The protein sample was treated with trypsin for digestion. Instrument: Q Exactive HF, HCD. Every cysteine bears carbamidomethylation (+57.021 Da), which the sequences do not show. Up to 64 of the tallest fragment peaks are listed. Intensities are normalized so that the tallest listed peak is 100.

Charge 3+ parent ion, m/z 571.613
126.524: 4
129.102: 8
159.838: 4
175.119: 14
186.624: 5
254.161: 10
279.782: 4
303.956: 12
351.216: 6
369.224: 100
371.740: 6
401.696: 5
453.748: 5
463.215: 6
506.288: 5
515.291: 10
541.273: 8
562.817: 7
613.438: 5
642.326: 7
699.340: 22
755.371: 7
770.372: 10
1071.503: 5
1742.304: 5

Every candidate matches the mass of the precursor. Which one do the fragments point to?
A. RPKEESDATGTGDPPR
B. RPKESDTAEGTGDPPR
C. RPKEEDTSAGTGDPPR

C
b and y ions matched to peaks: 7 for A, 7 for B and 9 for C.

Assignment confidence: very strong, 99%
Interpreted peaks:
ion	m/z
y1	175.12
b2	254.16
y3-H2O	351.22
y3	369.22
b8-H2O++	463.22
y5	541.27
y6	642.33
y7	699.34
b6	755.37
y8	770.37
b10	1071.50